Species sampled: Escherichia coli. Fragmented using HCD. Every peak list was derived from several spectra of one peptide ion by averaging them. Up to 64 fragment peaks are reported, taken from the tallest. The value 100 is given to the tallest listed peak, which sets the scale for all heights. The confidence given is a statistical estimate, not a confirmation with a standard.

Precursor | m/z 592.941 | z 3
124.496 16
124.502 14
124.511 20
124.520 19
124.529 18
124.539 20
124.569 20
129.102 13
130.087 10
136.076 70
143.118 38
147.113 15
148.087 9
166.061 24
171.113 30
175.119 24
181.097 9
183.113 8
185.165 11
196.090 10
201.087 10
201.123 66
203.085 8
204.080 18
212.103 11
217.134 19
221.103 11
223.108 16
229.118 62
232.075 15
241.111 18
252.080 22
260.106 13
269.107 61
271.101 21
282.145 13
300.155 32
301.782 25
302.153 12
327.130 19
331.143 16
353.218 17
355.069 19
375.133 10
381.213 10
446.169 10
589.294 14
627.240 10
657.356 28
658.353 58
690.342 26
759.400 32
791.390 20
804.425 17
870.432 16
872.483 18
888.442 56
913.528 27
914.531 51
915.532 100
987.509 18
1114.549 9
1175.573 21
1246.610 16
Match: YSGSSYPFPTTSETPR
How sure: fairly high
Elemental formula: C79H113N19O28
Theoretical neutral mass: 1775.8002 Da
Bond coverage: 5 of 15
Source protein: Type 1 fimbrin D-mannose specific adhesin (fimH, P08191)
What each peak is:
124.496 16 none
124.502 14 none
124.511 20 none
124.520 19 none
124.529 18 none
124.539 20 none
124.569 20 none
129.102 13 none
130.087 10 none
136.076 70 immonium Y
143.118 38 none
147.113 15 none
148.087 9 none
166.061 24 none
171.113 30 none
175.119 24 y1
181.097 9 none
183.113 8 none
185.165 11 none
196.090 10 none
201.087 10 none
201.123 66 none
203.085 8 none
204.080 18 none
212.103 11 none
217.134 19 none
221.103 11 none
223.108 16 a2
229.118 62 none
232.075 15 none
241.111 18 none
252.080 22 none
260.106 13 none
269.107 61 none
271.101 21 none
282.145 13 none
300.155 32 none
301.782 25 none
302.153 12 none
327.130 19 none
331.143 16 none
353.218 17 none
355.069 19 none
375.133 10 none
381.213 10 none
446.169 10 none
589.294 14 y5
627.240 10 b6-H2O
657.356 28 none
658.353 58 none
690.342 26 y6
759.400 32 none
791.390 20 y7
804.425 17 none
870.432 16 y8-H2O
872.483 18 none
888.442 56 y8
913.528 27 none
914.531 51 none
915.532 100 none
987.509 18 none
1114.549 9 y10-H2O
1175.573 21 none
1246.610 16 none